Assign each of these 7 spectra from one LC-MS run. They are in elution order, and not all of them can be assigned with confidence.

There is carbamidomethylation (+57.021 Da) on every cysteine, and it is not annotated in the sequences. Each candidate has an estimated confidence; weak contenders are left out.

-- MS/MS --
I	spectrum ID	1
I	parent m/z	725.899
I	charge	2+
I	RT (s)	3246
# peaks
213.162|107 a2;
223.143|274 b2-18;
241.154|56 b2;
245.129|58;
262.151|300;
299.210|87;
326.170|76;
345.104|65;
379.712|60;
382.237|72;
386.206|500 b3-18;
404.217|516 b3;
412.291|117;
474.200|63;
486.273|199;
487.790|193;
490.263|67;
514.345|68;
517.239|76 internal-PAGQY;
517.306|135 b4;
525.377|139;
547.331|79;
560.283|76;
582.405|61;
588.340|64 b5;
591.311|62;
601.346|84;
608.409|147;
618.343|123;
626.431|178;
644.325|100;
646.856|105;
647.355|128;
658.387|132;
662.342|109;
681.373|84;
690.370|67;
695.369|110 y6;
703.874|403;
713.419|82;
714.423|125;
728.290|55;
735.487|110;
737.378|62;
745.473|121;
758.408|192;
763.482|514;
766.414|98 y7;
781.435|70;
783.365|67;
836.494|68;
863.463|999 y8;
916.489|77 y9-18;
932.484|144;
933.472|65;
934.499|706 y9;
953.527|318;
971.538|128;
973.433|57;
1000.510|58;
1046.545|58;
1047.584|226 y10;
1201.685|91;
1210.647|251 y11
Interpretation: [+26.0157]-ITYIAPAGQYSLK, probability 90%

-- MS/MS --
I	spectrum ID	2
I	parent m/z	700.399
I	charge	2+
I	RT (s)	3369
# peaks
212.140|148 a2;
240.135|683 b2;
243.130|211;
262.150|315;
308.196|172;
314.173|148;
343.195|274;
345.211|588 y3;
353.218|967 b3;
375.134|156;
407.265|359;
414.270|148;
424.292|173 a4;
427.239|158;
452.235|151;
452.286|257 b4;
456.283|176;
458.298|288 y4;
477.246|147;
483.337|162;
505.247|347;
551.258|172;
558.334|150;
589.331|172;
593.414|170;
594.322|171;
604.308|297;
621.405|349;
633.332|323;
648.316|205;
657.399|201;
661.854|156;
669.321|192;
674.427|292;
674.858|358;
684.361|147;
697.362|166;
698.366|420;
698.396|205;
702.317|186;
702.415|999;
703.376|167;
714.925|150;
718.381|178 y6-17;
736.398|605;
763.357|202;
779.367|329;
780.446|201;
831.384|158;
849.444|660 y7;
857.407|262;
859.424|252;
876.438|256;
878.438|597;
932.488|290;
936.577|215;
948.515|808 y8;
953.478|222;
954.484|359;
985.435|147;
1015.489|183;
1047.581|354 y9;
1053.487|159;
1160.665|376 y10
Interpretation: [+26.0157]-VNLVVNYNLPTK, probability 85%

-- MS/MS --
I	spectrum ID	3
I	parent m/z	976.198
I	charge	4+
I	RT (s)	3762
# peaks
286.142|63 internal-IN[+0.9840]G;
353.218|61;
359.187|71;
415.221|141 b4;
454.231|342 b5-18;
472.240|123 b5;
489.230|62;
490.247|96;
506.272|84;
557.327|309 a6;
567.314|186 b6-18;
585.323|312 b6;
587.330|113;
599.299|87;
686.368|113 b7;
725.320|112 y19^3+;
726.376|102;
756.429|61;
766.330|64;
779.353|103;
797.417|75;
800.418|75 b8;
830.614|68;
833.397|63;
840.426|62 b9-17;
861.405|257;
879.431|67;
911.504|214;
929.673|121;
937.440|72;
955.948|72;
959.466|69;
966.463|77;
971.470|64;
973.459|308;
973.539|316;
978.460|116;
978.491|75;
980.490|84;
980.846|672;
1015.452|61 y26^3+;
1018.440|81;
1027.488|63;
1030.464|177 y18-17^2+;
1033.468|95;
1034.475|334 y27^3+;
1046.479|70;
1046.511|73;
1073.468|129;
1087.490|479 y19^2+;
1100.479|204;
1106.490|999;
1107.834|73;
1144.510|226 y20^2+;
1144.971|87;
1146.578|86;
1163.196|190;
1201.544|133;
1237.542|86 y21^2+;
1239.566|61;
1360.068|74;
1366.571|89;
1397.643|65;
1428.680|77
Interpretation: SVIN[+0.9840]GITNGINVDEWNPSTDEHIPFHYSADDVSEK at M+1, probability 55%

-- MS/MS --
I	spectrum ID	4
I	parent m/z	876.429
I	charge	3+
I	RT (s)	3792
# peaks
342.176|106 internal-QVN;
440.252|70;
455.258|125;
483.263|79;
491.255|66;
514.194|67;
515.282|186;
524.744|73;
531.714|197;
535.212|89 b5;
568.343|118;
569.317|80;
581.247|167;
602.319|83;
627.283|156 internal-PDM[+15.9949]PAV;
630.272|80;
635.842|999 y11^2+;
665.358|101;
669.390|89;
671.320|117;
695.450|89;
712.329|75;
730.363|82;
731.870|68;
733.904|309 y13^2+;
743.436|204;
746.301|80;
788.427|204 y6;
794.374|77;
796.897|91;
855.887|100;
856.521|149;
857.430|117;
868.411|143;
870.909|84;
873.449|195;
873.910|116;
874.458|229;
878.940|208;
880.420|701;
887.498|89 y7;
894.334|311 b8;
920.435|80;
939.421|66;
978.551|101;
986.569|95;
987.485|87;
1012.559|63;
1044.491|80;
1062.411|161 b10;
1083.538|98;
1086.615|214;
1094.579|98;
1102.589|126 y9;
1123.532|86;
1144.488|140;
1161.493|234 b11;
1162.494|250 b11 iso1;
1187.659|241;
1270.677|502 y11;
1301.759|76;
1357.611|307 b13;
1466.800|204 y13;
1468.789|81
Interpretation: FANSDPDM[+15.9949]PAVPVPASQVNDWLLK, probability 90%

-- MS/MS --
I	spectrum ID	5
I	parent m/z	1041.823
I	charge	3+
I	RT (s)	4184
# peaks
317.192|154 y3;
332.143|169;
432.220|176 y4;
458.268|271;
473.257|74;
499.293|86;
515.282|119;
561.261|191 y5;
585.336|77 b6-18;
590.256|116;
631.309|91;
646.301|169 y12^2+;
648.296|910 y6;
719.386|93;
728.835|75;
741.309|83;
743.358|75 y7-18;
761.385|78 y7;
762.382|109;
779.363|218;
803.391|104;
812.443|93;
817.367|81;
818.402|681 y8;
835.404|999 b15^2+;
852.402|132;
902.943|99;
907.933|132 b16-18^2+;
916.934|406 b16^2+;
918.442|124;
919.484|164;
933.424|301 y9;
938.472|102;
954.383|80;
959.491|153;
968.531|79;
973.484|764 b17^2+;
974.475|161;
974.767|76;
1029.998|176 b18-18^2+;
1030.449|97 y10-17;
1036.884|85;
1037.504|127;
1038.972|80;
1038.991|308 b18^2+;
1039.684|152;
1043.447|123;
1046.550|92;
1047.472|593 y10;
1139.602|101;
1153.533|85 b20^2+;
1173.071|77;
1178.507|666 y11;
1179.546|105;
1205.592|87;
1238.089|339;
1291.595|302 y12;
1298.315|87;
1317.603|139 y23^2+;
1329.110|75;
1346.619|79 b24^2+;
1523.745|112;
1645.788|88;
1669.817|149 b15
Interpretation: AFASLIN[+0.9840]SQHDLEELYLMNDGISEDAAR, probability 65% / AFASLINSQ[+0.9840]HDLEELYLMNDGISEDAAR, probability 10%
The doubt is over which residue is modified.

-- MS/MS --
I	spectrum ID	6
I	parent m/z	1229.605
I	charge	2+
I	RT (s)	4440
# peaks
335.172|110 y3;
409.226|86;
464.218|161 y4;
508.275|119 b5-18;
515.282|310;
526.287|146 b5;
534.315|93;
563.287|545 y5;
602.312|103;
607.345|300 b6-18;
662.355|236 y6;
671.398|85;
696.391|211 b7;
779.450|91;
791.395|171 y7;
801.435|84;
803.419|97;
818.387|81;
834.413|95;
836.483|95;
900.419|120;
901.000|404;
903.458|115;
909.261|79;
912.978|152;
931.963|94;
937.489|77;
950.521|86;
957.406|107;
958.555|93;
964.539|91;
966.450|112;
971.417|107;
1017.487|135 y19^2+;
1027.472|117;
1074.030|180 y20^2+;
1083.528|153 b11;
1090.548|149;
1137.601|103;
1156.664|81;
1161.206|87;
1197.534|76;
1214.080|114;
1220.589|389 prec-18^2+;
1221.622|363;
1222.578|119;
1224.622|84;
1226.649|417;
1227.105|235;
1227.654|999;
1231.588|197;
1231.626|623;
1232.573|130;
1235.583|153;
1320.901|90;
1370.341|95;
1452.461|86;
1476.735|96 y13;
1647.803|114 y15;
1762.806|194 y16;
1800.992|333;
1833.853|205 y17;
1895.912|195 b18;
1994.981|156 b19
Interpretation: [+26.0157]-EGVITVADGNTLDNELEVVEGMK, probability 75%

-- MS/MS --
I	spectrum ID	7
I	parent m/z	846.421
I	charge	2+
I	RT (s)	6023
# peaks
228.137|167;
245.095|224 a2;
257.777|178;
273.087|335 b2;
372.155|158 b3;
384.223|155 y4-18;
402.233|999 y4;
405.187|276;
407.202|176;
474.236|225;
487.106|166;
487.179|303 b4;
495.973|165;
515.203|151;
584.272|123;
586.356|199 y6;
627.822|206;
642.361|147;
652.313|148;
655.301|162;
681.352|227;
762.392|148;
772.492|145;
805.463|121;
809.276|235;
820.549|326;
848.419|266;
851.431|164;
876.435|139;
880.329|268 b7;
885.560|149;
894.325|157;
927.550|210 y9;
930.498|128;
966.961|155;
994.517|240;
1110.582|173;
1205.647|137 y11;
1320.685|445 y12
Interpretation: [+26.0157]-DMVDFMDLLLAPASK, probability 85%

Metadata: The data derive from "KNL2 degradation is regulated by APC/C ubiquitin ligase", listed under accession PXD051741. The sample was sourced from Arabidopsis thaliana. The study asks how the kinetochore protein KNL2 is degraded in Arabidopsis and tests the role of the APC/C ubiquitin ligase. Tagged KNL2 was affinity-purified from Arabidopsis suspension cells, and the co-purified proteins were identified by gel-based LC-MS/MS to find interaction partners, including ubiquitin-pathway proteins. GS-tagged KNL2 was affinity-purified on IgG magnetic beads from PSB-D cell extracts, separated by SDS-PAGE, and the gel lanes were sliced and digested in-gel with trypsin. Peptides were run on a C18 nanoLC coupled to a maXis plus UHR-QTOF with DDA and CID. Recorded for this sample: extract: IgG bead affinity purification, in-gel tryptic digest. Cleavage enzyme: trypsin. Acquisition instrument: maXis.